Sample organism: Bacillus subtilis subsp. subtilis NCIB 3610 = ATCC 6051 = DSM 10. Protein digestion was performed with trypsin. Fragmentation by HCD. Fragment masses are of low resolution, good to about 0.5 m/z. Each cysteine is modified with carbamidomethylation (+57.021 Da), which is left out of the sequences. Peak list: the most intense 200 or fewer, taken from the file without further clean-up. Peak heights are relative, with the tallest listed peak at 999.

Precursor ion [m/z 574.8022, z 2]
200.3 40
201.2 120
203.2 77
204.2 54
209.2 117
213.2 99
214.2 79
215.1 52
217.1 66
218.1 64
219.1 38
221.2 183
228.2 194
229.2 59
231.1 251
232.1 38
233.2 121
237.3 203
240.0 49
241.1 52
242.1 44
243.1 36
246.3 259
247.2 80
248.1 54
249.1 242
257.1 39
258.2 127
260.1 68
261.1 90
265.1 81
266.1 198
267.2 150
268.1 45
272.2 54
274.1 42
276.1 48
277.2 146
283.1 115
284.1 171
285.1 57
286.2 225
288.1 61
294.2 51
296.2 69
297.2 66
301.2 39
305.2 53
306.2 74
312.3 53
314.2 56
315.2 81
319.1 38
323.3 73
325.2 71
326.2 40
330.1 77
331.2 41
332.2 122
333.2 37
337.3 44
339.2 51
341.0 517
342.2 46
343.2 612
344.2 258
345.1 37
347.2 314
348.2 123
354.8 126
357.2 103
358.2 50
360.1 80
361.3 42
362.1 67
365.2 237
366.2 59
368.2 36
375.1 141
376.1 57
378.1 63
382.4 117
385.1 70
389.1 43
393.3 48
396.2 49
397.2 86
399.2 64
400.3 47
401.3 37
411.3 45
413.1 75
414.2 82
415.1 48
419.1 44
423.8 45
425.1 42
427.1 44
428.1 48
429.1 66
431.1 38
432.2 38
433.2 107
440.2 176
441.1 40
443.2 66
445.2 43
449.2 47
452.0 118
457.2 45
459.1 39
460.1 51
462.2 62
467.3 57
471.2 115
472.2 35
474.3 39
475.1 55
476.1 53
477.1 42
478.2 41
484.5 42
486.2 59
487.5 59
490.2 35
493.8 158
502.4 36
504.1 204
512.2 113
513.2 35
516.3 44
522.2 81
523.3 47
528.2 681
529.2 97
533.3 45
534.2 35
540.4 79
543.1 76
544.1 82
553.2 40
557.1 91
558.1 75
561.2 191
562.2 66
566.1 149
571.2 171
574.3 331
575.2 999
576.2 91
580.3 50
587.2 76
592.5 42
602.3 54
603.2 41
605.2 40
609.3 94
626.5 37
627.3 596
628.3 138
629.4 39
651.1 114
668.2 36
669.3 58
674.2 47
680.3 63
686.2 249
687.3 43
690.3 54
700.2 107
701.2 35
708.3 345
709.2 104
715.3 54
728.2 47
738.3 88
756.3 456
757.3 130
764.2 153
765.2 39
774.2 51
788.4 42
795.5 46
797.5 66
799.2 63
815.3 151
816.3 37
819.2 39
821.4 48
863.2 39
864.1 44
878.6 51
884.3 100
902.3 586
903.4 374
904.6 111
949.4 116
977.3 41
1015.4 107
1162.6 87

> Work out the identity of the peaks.
ion	m/z
b3-H2O or y2-H2O	228.2
y2 or b3	246.3
y3-H2O	325.2
y3	343.2
b4-H2O	375.1
y4	414.2
y5	471.2
y5 isotope	472.2
b5-H2O	504.1
b5	522.2
y6	528.2
y6 isotope	529.2
y7	627.3
y7 isotope	628.3
y8	756.3
y8 isotope	757.3
b9-H2O	788.4

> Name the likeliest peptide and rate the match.
SGTFEVGGAPVK
Assignment confidence: 0.99
Alternatives: nothing close

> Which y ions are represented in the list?
y3, y4, y5, y6, y7 and y8.

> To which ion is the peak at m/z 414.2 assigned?
The annotation at m/z 414.2 is y4, which stands for the last 4 residues (APVK), charge 1+.

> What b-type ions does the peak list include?
b5.

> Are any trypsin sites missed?
No.